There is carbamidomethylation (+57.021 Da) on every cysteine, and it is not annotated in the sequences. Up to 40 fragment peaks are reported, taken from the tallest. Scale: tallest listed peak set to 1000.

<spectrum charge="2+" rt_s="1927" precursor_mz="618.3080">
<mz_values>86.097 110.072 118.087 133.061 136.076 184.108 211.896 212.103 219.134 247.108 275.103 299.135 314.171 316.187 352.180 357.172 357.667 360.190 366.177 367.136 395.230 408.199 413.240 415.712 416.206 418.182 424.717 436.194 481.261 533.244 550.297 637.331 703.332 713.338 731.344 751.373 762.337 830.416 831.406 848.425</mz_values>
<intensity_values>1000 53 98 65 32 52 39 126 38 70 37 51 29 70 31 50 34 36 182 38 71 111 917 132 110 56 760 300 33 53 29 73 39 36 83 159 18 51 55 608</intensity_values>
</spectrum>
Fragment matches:
y1 118.087
y2 219.134
y3 316.187
y4 413.240
y5 550.297
y6 637.331
y7 751.373
y8 848.425
y8²⁺ 424.717
y9²⁺ 481.261
b2 275.103
y4-H2O 395.230
y8-H2O 830.416
y8-NH3 831.406
y8-H2O²⁺ 415.712
y8-NH3²⁺ 416.206
a2 247.108
a3 360.190
int(PN-CO) 184.108
int(PN) 212.103
int(PNS) 299.135
int(PNSH) 436.194
int(PNSHP) 533.244
imm(L/I) 86.097
imm(H) 110.072
imm(Y) 136.076
Assignment: [-17.0265]-QYLPNSHPPTV (confidence 99%)
Modified residues: cyclisation to pyroglutamate on the N-terminus
Error: +2.6 ppm
Bond coverage: 9 of 10
Taxon: Homo sapiens

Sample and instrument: The sample comes from Homo sapiens. Breast milk peptide extracts analysed by HPLC-high resolution MS/MS on a Q Exactive instrument; peptides matched to bovine milk proteins. Sample conditions: material: breast milk. The technique used to fragment the peptides was HCD.